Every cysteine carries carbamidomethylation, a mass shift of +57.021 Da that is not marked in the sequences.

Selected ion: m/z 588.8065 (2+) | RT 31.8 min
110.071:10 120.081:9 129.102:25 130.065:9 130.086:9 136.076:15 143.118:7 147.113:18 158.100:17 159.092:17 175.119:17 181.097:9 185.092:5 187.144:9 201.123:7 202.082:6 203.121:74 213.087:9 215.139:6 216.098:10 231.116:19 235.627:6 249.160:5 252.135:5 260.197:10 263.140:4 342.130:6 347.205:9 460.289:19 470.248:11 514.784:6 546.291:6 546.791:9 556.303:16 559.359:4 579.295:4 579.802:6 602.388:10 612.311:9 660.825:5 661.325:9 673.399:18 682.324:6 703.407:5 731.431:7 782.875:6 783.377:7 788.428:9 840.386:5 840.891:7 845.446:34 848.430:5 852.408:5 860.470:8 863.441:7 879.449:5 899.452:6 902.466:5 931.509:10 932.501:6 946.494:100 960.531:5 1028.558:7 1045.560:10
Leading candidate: MVTGDNVLTAR
P(correct): 0.99
Modified residues: none | Molecular formula: C48H85N15O17S | Explained intensity: 46% | Observed mass: 1175.598 Da | Order taken from the database: T9-A10
Marked peaks: 175.119 (y1), 187.144 (int LT-28), 201.123 (int VT), 203.121 (a2), 215.139 (int LT), 231.116 (b2), 347.205 (y3), 460.289 (y4), 559.359 (y5), 579.802 (precursor-18(2+)), 673.399 (y6), 788.428 (y7), 845.446 (y8), 946.494 (y9), 1045.560 (y10)

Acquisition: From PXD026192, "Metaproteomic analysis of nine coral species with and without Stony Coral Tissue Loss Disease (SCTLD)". Conditions of this sample: organism: Meandrina meandrites; material: coral nubbin (tissue with skeleton). The proteins were cleaved with trypsin. Run on Orbitrap Fusion Lumos.